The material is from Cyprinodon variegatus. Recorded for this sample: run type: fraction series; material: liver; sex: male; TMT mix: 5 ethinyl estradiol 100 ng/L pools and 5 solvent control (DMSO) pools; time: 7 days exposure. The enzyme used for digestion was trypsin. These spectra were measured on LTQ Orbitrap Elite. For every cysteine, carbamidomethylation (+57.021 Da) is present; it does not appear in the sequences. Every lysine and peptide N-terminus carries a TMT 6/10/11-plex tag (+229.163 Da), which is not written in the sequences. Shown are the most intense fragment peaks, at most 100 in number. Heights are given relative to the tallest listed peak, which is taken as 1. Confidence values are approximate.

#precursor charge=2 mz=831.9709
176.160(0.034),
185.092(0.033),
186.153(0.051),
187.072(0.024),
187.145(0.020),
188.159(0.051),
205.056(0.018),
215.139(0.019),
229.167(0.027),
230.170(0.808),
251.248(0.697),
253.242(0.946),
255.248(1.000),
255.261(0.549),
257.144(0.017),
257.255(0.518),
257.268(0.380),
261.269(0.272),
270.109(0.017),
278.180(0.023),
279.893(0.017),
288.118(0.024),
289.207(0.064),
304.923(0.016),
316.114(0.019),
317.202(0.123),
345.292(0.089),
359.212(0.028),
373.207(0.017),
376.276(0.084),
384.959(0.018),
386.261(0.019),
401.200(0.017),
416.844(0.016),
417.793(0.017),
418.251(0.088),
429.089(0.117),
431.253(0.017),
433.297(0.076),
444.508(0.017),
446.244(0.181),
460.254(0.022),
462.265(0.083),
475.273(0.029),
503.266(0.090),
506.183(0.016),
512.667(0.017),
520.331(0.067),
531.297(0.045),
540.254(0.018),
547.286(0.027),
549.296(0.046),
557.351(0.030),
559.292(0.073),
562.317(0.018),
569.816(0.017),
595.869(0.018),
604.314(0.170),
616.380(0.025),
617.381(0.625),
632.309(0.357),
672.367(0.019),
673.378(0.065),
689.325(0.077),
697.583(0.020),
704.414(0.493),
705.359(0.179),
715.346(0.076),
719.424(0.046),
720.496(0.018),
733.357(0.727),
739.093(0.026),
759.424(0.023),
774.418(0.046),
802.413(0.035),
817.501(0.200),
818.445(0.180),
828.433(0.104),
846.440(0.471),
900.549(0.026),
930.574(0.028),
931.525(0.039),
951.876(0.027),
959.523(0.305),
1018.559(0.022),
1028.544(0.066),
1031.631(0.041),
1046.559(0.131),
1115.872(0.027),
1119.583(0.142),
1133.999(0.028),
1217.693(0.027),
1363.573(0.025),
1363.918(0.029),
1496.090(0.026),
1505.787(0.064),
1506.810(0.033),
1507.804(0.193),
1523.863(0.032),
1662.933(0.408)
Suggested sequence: SEGETIISPSGK (confidence 99%)
PTMs: only the fixed ones
Intensity explained: 49%
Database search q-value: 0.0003
Neutral mass: 1661.927 Da
Order not fixed by the main ion series: none
Interpreted peaks: 376.276 y1+; 433.297 y2+; 520.331 y3+; 617.381 y4+; 704.414 y5+; 817.501 y6+; 930.574 y7+; 1031.631 y8+; 1217.693 y10+; 317.202 b1+; 446.244 b2+; 503.266 b3+; 632.309 b4+; 733.357 b5+; 846.440 b6+; 959.523 b7+; 1046.559 b8+; 715.346 b5-H2O+; 828.433 b6-H2O+; 1028.544 b8-H2O+; 289.207 a1+; 418.251 a2+; 475.273 a3+; 604.314 a4+; 705.359 a5+; 818.445 a6+; 931.525 a7+; 1018.559 a8+; 1662.933 precursor+; 270.109 internal-GET-H2O; 288.118 internal-GET; 316.114 internal-EGE; 401.200 internal-GETI; 230.170 whole tag